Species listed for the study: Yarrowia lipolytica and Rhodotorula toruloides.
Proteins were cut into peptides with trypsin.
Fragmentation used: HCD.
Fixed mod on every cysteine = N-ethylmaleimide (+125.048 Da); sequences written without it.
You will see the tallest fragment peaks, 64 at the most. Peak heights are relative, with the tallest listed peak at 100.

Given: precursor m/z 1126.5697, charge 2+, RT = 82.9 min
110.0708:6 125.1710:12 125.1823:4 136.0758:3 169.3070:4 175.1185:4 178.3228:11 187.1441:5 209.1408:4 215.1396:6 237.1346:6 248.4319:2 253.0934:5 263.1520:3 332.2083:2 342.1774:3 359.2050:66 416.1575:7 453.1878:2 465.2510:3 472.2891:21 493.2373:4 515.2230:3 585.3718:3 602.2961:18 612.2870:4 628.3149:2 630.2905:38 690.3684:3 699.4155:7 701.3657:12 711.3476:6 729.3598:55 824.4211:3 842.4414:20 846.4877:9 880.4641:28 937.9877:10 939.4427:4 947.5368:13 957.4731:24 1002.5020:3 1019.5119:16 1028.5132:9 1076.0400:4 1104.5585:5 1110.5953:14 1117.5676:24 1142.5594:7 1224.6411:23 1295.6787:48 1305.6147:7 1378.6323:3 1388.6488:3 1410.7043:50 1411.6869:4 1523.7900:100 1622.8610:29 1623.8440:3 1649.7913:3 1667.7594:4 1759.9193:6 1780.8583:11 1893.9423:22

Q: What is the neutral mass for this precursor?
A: Subtract 1.00728 from the m/z and multiply the result by 2: 2251.125 Da.

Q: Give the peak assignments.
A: 175.1185 y1; 359.2050 y3; 472.2891 y4; 585.3718 y5; 699.4155 y6; 846.4877 y7; 947.5368 y8; 1110.5953 y9; 1224.6411 y10; 1295.6787 y11; 1410.7043 y12; 1523.7900 y13; 1622.8610 y14; 1759.9193 y15; 880.4641 y15²⁺; 1019.5119 y17²⁺; 1076.0400 y18²⁺; 215.1396 b2; 493.2373 b4; 630.2905 b5; 729.3598 b6; 842.4414 b7; 957.4731 b8; 1028.5132 b9; 1142.5594 b10; 1305.6147 b11; 1667.7594 b14; 1780.8583 b15; 1893.9423 b16; 342.1774 y3-NH3; 612.2870 b5-H2O; 711.3476 b6-H2O; 1388.6488 b12-H2O; 187.1441 a2; 602.2961 a5; 701.3657 a6; 1117.5676 parent-H2O²⁺; 209.1408 int(HV-CO); 237.1346 int(HV); 253.0934 int(DH); 416.1575 int(YDH); 515.2230 int(YDHV); 110.0708 Imm-H; 136.0758 Imm-Y

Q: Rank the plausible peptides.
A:
1. TLYDHVLDANYTFNIIPSR, firm

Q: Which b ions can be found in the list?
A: b2, b4, b5, b6, b7, b8, b9, b10, b11, b14, b15 and b16.

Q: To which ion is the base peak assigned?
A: Peak at m/z 1523.7900, assigned y13: the last 13 residues (LDANYTFNIIPSR), charge 1+.